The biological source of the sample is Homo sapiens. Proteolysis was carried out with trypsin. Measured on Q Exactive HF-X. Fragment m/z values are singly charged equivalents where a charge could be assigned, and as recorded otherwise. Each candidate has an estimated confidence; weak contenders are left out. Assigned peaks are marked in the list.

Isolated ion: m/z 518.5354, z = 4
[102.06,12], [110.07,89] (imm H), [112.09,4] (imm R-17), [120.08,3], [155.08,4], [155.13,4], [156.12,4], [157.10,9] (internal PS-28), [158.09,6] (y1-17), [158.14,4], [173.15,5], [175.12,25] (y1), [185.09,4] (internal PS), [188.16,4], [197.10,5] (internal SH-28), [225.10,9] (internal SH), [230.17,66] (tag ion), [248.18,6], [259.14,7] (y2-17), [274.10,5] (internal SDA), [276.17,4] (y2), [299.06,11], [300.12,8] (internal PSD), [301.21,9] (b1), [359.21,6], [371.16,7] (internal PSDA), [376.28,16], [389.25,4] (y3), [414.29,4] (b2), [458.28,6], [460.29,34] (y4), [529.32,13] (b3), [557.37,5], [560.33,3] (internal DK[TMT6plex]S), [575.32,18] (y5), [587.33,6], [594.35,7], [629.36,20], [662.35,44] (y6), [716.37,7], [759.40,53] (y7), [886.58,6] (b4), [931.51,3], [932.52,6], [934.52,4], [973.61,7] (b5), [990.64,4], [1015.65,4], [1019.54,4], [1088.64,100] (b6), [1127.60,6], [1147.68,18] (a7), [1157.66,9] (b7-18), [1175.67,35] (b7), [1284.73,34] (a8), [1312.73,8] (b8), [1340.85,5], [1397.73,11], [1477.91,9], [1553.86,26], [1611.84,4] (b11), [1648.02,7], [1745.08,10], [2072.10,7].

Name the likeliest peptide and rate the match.
[TMT6plex]-ALDK[TMT6plex]SDSHPSDALTR (firm, 99%)

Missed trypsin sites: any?
Missed sites: 1, after K4.

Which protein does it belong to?
Very long-chain specific acyl-CoA dehydrogenase, mitochondrial (ACADVL, P49748), residues 48 to 62.

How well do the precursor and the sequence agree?
Error +0.7 ppm vs. calculated m/z 518.5351.